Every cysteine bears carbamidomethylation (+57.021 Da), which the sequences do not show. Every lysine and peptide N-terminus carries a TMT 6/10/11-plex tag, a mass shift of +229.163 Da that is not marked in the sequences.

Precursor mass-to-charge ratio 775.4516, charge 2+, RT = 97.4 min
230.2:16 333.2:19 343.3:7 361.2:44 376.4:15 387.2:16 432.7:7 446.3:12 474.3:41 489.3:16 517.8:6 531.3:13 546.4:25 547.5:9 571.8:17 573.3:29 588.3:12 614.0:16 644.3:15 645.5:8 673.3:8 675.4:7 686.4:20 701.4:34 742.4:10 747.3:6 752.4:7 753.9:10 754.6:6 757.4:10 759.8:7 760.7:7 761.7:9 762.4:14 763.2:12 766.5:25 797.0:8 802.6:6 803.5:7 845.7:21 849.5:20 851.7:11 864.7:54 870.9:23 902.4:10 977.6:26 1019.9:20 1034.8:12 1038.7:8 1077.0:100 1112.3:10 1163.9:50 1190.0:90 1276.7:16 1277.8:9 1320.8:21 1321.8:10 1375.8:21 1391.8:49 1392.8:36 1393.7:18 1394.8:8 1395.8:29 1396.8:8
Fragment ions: 387.2: y3 +LVR, 573.3: y5 +GE, 686.4: y6 +L, 849.5: y7 +Y, 1077.0: y10 +GGL, 1190.0: y11 +I, 361.2: b1 +M, 474.3: b2 +I, 531.3: b3 +G, 588.3: b4 +G, 701.4: b5 +L, 864.7: b6 +Y, 977.6: b7 +L, 1034.8: b8 +G, 1163.9: b9 +E, 1276.7: b10 +L, 1375.8: b11 +V, 333.2: a1, 446.3: a2, 673.3: a5, 766.5: p-H2O²⁺, 1277.8: b10 13C
Sequence: MIGGLYLGELVR (0.99)
Theoretical neutral mass: 1548.8901 Da
Matched intensity: 54%
Bonds covered: 11 of 11
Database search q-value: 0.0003
From protein: Hexokinase-3 (HK3, P52790)
Precursor neutral mass: 1548.889 Da

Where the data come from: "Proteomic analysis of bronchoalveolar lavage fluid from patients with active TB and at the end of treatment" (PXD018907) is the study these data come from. The origin of the sample is Homo sapiens. Experimental condition: material: bronchoalveolar lavage fluid supernatant; mixed groups: active TB pretreatment and end of treatment in one TMT set; extract: albumin and IgG depleted, C18 StageTip fractionated peptides; fraction: fraction 7. For digestion, trypsin was used. MS/MS on Orbitrap Fusion Lumos, fragmentation by CID. Fragment m/z values are accurate only to about 0.5.